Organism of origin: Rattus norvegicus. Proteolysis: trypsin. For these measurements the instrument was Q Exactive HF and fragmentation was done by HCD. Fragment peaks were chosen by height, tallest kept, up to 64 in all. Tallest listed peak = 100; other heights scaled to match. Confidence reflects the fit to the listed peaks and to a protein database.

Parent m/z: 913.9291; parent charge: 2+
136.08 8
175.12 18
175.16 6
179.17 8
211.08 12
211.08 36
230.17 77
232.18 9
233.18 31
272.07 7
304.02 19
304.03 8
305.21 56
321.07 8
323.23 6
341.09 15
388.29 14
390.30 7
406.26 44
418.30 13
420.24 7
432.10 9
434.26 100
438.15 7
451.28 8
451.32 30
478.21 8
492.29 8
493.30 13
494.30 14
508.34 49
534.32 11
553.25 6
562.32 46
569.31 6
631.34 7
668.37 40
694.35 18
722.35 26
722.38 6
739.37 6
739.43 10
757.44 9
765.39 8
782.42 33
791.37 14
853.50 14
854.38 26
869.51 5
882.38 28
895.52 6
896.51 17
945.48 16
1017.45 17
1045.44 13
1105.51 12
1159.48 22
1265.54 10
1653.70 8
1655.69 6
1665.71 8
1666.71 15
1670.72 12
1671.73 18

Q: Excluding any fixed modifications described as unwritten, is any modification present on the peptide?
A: Affirmative: a TMTpro tag on the N-terminus, carbamidomethylation on C3, carbamidomethylation on C4, carbamidomethylation on C7 and a TMTpro tag on K9.

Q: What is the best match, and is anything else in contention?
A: [+304.2071]-EQC[+57.0215]C[+57.0215]YNC[+57.0215]GK[+304.2071] 99%

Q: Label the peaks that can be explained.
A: 434.26: b(1), 305.21: intact tag, 508.34: y(2), 562.32: b(2), 406.26: a(1), 668.37: y(3), 782.42: y(4), 451.32: y(1), 882.38: b(4), 722.35: b(3), 854.38: a(4), 1159.48: b(6), 694.35: a(3), 1017.45: a(5), 945.48: y(5), 1045.44: b(5), 1105.51: y(6), 534.32: a(2), 1265.54: y(7), 136.08: immonium Y, 765.39: y(4)-NH3, 321.07: internal C[+57.0215]C[+57.0215], 438.15: internal C[+57.0215]YN, 553.25: y(6) 2+